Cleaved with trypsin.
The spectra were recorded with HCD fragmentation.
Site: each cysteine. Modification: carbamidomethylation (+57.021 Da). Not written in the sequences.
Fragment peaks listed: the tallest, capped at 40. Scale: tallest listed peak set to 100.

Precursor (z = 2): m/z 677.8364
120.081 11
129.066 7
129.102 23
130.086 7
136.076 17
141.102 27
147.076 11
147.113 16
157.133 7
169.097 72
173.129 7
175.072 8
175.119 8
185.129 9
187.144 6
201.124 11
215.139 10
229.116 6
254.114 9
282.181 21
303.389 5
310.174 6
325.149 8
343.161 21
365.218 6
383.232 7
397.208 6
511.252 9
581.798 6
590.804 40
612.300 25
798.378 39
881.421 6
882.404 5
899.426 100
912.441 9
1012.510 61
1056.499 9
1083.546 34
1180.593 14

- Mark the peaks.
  {"y1 +K": 147.11, "y2 +Y": 310.17, "y3 +S": 397.21, "y4 +N": 511.25, "y5 +T": 612.30, "y6 +W": 798.38, "y7 +T": 899.43, "y8 +I": 1012.51, "y9 +A": 1083.55, "y10 +P": 1180.59, "y10^2": 590.80, "b2 +SS": 175.07, "b4 +PA": 343.16, "y1-H2O": 129.10, "y1-NH3": 130.09, "y7-H2O": 881.42, "y7-NH3": 882.40, "y10-H2O^2": 581.80, "b3-H2O": 254.11, "b4-H2O": 325.15, "a2": 147.08, "internal PA-CO": 141.10, "internal AI-CO": 157.13, "internal PA": 169.10, "internal AI": 185.13, "internal IT-CO": 187.14, "internal IT": 215.14, "internal PAI": 282.18, "internal PAIT": 383.23, "imm Y": 136.08}

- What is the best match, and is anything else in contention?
  SSPAITWTNSYK
Chance of being right: 99%

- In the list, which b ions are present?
  b2 and b4.

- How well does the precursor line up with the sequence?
  By calculation the m/z is 677.8355, which means an error of +1.3 ppm.

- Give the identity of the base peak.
  The ion y7 gives the peak at m/z 899.426; it corresponds to the last 7 residues (TWTNSYK), charge 1+.